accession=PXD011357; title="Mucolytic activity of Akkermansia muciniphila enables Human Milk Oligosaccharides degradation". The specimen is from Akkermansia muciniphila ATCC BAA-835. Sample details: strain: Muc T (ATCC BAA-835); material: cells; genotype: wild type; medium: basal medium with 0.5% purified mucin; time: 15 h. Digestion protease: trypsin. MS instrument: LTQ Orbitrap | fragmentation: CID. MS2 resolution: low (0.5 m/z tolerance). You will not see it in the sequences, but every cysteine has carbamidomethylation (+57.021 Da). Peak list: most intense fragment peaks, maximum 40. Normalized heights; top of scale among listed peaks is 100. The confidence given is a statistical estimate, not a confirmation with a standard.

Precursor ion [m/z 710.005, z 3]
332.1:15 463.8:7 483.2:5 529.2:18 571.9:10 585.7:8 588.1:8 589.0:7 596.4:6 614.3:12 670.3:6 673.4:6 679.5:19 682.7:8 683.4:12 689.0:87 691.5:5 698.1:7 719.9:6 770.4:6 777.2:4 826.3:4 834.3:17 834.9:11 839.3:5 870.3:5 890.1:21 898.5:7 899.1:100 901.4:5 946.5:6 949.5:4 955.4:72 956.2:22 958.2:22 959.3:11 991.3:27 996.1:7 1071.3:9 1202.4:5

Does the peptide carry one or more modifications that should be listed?
Yes, it is modified: oxidation on M1.

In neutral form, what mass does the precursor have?
2126.993 Da; that is (m/z − 1.00728) times 3.

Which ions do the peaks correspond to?
y5 483.2, y7 +SL 683.4, y8 +S 770.4, y9 +M 901.4, y10 +G 958.2, y11 +I 1071.3, y12 +M 1202.4, y13++ +H 670.3, y14++ +V 719.9, y15++ +D 777.2, y16++ +N 834.3, y17++ +E 899.1, y18++ +I 955.4, b3 +M[+15.9949]AI 332.1, b8++ 463.8, b9++ +M 529.2, b10++ +I 585.7, b11++ +G 614.3, b12++ +M 679.5, y18-H2O++ 946.5, y17-H2O++ or y17-NH3++ 890.1, b19++ or y19++ 991.3, y10 13C 959.3

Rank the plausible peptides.
M[+15.9949]AIENDVHMIGMSSLAAGHK [firm]